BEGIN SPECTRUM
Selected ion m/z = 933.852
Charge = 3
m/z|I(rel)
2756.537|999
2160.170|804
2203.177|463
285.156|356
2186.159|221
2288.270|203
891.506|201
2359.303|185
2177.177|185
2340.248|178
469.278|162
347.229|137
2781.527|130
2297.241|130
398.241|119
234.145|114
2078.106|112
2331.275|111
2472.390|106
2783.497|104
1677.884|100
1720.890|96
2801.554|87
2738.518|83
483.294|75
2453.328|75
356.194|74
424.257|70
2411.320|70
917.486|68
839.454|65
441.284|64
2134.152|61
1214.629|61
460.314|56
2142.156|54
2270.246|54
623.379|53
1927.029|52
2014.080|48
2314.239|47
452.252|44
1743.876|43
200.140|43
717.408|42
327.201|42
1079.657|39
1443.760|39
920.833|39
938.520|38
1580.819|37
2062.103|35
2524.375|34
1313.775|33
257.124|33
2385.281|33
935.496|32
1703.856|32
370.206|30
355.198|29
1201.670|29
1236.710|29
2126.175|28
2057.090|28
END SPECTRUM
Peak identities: 2160.170 = y19; 285.156 = b3; 2177.177 = b20; 2340.248 = b21; 469.278 = b5; 347.229 = y3; 398.241 = b4; 234.145 = y2; 2078.106 = b19; 2331.275 = y20; 1677.884 = y14; 483.294 = internal-PGSIK; 2453.328 = b22; 839.454 = y14^2+; 441.284 = a5; 1214.629 = y10; 460.314 = y4; 2142.156 = y19-H2O; 623.379 = y5; 2314.239 = y20-NH3; 452.252 = b5-NH3; 938.520 = y8; 2385.281 = y21-NH3; 355.198 = internal-PGSI; 1201.670 = y21^2+
Proposed sequence: GQVLAK[Carbamyl]PGSIKPHTKFESEVYILSK
Probability correct: 0.75
Other contenders: GQVLAKPGSIK[Carbamyl]PHTKFESEVYILSK (prob. 0.10)
Positional isomers that this scan does not fully resolve.
Neutral mass: 2798.534 Da

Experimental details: The sample under study is from Enterobacter cloacae. Experimental condition: strain: ATCC 23355; material: cell lysate; extract: streptavidin enrichment of click-labelled proteins. The peptides come from proteins digested with trypsin. Instrument used: Q Exactive Plus. Processing: isotope clusters collapsed and converted to charge 1; other peaks left as measured.